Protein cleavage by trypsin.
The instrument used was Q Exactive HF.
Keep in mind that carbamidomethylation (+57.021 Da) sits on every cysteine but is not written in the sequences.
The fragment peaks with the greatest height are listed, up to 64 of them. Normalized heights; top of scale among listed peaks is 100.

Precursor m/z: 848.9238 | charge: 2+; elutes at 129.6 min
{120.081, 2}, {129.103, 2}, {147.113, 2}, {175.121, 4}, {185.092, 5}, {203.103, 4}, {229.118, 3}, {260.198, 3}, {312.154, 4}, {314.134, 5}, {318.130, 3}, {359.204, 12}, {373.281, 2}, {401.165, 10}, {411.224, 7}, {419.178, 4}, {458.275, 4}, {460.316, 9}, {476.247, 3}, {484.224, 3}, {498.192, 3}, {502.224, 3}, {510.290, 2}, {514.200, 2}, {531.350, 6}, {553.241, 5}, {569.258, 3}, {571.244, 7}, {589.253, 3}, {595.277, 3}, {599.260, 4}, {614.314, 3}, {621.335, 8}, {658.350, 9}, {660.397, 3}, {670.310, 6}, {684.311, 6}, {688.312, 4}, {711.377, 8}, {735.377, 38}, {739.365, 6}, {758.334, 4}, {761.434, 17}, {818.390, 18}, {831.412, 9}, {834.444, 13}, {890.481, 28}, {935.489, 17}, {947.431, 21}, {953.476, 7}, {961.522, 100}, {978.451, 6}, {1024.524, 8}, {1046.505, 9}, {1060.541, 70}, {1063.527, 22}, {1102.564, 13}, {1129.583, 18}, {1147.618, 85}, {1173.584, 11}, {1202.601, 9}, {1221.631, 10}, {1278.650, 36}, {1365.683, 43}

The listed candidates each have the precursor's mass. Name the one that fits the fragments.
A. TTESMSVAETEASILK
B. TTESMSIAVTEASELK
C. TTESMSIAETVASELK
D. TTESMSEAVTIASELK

Option A.

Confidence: high
What each peak is:
m/z 961.52: y9
m/z 1147.62: y11
m/z 1365.68: y13
m/z 1278.65: y12
m/z 890.48: y8
m/z 761.43: y7
m/z 401.17: b4-H2O
m/z 460.32: y4
m/z 739.37: y14-NH3++
m/z 531.35: y5
m/z 185.09: b2-H2O
m/z 314.13: b3-H2O
m/z 419.18: b4
m/z 203.10: b2
m/z 660.40: y6
m/z 260.20: y2
m/z 318.13: int(TES)
m/z 373.28: y3
m/z 147.11: y1
m/z 129.10: y1-H2O